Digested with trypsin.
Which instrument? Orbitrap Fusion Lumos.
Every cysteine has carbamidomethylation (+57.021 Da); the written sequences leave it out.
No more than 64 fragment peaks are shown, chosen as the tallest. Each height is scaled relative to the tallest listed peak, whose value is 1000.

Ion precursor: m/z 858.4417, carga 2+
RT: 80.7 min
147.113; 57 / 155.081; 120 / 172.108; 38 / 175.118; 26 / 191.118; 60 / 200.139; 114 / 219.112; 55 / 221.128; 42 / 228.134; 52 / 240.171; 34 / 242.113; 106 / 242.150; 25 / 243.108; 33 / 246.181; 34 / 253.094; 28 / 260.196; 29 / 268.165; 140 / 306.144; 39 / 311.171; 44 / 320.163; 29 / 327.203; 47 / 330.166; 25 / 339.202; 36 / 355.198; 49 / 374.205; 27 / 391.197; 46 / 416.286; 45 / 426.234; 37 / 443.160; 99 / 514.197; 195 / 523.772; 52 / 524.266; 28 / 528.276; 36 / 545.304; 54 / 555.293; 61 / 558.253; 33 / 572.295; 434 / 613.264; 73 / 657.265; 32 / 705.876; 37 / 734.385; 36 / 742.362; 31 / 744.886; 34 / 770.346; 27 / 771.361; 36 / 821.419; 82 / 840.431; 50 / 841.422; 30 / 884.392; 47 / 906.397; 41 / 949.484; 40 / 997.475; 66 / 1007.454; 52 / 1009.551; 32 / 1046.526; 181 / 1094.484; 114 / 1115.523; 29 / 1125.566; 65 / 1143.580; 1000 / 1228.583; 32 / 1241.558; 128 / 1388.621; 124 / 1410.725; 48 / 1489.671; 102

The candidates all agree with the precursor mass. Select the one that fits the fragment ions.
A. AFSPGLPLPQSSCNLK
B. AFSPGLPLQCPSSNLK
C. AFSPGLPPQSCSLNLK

Answer: C
Number of matched b and y ions: 10 for A, 10 for B and 13 for C.

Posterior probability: 0.99
Matched peaks: 147.113 (y1) | 155.081 (internal PG) | 191.118 (a2) | 200.139 (internal LN-CO) | 219.112 (b2) | 228.134 (internal LN) | 242.113 (internal SPG) | 260.196 (y2) | 268.165 (internal PGL) | 306.144 (b3) | 355.198 (internal SPGL) | 523.772 (y9²⁺) | 555.293 (b6-H2O) | 572.295 (y10²⁺) | 657.265 (internal PPQSCS) | 705.876 (y13²⁺) | 734.385 (y6) | 821.419 (y7) | 949.484 (y8) | 1046.526 (y9) | 1125.566 (y10-H2O) | 1143.580 (y10) | 1410.725 (y13)